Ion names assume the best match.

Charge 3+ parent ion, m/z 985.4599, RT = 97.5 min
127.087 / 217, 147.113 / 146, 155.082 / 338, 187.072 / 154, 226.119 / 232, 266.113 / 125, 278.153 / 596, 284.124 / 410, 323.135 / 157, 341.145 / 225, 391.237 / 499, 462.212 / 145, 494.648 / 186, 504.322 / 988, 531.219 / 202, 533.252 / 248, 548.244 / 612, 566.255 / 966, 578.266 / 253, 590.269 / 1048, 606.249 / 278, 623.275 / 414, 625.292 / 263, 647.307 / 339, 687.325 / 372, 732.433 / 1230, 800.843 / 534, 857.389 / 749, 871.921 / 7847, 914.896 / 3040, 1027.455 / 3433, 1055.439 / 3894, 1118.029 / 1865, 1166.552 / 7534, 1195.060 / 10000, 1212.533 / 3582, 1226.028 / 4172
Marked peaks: y1 +K at 147.113; y2 +M at 278.153; y3 +I at 391.237; y4 +I at 504.322; y6 +LD at 732.433; y15^2+ at 871.921; y20^2+ at 1118.029; y21^2+ +P at 1166.552; y22^2+ +G at 1195.060; b2 +GP at 155.082; b3 +E at 284.124; b4 +G at 341.145; b6 +PQ at 566.255; b7 +G at 623.275; b11 at 1027.455; b12^2+ +Q at 578.266; b13 +G at 1212.533; b21^2+ at 1055.439; b24^2+ +ILD at 1226.028; b3-H2O at 266.113; b4-H2O at 323.135; b6-H2O at 548.244; b7-NH3 at 606.249; a2 at 127.087; int EG at 187.072; int PQ at 226.119; int PP(ox)GHQG at 590.269
Candidate sequences:
1. GPEGPQGPP(ox)GHQGPP(ox)GPDEC(cam)EILDIIMK [fair, 65%]
Precursor neutral mass: 2953.358 Da

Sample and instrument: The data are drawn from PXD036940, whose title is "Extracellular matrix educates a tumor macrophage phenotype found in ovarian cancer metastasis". Origin (species): Homo sapiens. Decellularized tissue sections; ECM enriched, solubilized in 8 M urea, reduced, alkylated, Lys-C and trypsin digested; label-free nanoUPLC-MS/MS (Orbitrap), Mascot search. Conditions of this sample: clinical group: ovarian cancer metastasis; extract: ECM enrichment, urea solubilization, trypsin digest. The peptides result from digestion with trypsin. Recorded on Q Exactive.